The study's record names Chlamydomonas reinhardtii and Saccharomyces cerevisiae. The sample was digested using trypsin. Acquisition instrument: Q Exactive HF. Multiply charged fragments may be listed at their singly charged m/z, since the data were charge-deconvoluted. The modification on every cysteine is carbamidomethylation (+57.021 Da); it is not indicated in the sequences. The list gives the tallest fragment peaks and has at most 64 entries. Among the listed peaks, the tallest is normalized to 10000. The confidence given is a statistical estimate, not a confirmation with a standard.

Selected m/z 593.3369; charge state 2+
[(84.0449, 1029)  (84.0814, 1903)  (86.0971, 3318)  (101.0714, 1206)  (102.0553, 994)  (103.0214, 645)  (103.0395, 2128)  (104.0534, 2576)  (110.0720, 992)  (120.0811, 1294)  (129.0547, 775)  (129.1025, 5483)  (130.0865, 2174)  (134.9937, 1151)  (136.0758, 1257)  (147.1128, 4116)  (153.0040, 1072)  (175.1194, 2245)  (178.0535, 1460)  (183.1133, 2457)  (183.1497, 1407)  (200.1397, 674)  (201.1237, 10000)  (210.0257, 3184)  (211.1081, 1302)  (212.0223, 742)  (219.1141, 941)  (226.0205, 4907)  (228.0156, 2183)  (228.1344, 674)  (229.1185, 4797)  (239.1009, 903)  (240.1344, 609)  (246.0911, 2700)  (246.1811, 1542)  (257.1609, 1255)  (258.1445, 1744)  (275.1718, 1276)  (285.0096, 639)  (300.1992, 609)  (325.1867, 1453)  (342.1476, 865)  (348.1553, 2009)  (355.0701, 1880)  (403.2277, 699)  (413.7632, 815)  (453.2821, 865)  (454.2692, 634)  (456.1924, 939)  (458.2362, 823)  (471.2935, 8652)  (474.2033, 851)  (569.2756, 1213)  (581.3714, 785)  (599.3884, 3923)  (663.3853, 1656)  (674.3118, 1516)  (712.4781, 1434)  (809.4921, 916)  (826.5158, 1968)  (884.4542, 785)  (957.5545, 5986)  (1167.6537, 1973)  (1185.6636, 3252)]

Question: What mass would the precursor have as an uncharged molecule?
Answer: (m/z − 1.00728) × 2 = 1184.659 Da.

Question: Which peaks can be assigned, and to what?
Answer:
147.11 → y1
275.17 → y2
471.29 → y4
599.39 → y5
300.20 → y5(2+)
712.48 → y6
826.52 → y7
413.76 → y7(2+)
957.55 → y8
229.12 → b2
474.20 → b4
129.10 → y1-H2O
130.09 → y1-NH3
257.16 → y2-H2O
258.14 → y2-NH3
453.28 → y4-H2O
454.27 → y4-NH3
809.49 → y7-NH3
211.11 → b2-H2O
342.15 → b3-H2O
456.19 → b4-H2O
569.28 → b5-H2O
102.06 → a1
201.12 → a2
1185.66 → precursor
200.14 → int. NI-CO
228.13 → int. NI
246.09 → int. MN
325.19 → int. PVQ
84.04 → immonium E-H2O
84.08 → immonium K-NH3
86.10 → immonium L/I
101.07 → immonium Q
104.05 → immonium M

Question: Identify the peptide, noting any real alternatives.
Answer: EVMNIKPVQK
ID confidence: confident